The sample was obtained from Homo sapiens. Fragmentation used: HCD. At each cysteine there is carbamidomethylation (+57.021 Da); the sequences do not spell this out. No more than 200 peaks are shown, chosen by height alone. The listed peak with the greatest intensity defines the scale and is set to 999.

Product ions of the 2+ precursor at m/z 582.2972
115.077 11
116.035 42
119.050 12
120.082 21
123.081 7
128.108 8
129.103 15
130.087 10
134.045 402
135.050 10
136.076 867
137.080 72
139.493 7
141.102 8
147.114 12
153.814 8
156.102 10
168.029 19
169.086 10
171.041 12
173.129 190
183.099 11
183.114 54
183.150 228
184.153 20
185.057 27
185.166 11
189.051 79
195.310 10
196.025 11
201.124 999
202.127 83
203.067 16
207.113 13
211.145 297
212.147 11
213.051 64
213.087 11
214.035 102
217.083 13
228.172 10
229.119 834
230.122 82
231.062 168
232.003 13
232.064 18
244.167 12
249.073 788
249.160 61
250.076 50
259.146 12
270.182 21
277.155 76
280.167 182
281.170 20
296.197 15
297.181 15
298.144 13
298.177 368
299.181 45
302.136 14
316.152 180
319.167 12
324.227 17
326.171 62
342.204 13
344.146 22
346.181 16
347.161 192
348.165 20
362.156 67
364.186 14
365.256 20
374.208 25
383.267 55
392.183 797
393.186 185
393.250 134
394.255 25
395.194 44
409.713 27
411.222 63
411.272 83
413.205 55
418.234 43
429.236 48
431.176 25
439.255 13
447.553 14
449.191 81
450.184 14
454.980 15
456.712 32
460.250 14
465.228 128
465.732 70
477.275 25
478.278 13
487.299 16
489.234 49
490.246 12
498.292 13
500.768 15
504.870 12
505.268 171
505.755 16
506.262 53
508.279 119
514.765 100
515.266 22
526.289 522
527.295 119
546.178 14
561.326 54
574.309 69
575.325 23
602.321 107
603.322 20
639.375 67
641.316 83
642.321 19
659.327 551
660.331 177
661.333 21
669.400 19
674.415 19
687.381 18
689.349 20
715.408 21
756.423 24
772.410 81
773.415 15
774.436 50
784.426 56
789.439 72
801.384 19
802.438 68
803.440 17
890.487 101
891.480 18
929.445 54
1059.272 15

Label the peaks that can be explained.
y(1)-H2O (116.035) | y(1) (134.045) | y(1) M+1 (135.050) | imm. Y (136.076) | imm. Y M+1 (137.080) | LP-CO internal (183.150) | LP-CO internal M+1 (184.153) | a(2) (201.124) | a(2) M+1 (202.127) | LP internal (211.145) | LP internal M+1 (212.147) | b(2) (229.119) | b(2) M+1 (230.122) | y(2)-H2O (231.062) | y(2)-H2O M+1 (232.064) | y(2) (249.073) | LY-CO internal (249.160) | y(2) M+1 (250.076) | LY internal (277.155) | PLS-H2O internal (280.167) | PLS-H2O internal M+1 (281.170) | PLS internal (298.177) | PLS internal M+1 (299.181) | SLD internal (316.152) | LPL internal (324.227) | y(3)-H2O (344.146) | y(3) (362.156) | a(3) (364.186) | YLP internal (374.208) | b(3) (392.183) | b(3) M+1 (393.186) | LSLD internal (429.236) | y(4)-H2O (431.176) | y(4) (449.191) | a(4) (477.275) | a(4) M+1 (478.278) | b(4) (505.268) | PLSLD internal (526.289) | PLSLD internal M+1 (527.295) | b(5) (602.321) | b(5) M+1 (603.322) | y(6)-H2O (641.316) | y(6)-H2O M+1 (642.321) | y(6) (659.327) | y(6) M+1 (660.331) | y(6) M+2 (661.333) | b(6) (715.408) | y(7) (772.410) | y(7) M+1 (773.415) | b(7)-H2O (784.426) | b(7) (802.438) | b(7) M+1 (803.440)

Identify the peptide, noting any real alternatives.
#1 DLYLPLSLDD: confident, 99%

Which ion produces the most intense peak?
That's a(2) at m/z 201.124, in other words the first 2 residues (DL), charge 1+, minus CO.

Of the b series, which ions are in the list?
b2, b3, b4, b5, b6 and b7.